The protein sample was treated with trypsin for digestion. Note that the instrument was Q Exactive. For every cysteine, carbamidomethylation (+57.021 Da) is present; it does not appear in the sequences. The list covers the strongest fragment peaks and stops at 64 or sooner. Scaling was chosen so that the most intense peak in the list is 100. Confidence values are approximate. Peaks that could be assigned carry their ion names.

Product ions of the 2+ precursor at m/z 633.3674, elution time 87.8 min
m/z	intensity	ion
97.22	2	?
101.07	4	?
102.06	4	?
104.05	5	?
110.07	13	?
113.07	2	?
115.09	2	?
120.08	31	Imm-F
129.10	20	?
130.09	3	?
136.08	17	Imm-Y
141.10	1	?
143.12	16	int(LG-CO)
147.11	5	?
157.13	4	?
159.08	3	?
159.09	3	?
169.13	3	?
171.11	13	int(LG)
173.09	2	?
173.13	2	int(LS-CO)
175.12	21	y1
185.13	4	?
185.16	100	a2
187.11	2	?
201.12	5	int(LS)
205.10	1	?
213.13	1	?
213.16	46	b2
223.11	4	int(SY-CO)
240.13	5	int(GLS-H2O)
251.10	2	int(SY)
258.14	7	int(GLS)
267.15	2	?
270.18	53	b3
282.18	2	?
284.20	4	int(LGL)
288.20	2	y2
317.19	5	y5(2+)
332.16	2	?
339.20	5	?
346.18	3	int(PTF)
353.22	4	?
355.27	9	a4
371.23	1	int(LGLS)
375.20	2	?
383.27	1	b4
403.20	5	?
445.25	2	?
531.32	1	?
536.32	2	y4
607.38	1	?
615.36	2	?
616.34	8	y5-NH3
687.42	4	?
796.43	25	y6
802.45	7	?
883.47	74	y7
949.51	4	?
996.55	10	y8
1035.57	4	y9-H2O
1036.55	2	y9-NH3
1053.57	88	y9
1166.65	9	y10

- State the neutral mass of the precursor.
  Evaluating 2 × (m/z − 1.00728) gives 1264.720 Da.

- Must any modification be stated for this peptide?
  Nope.

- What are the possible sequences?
    VLGLSYPTFLR, probability 0.99

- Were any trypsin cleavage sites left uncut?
  Zero.

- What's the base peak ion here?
  The signal at m/z 185.16 corresponds to a2, namely the first 2 residues (VL), charge 1+, minus CO.

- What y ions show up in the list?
  y1, y2, y4, y5, y6, y7, y8, y9 and y10.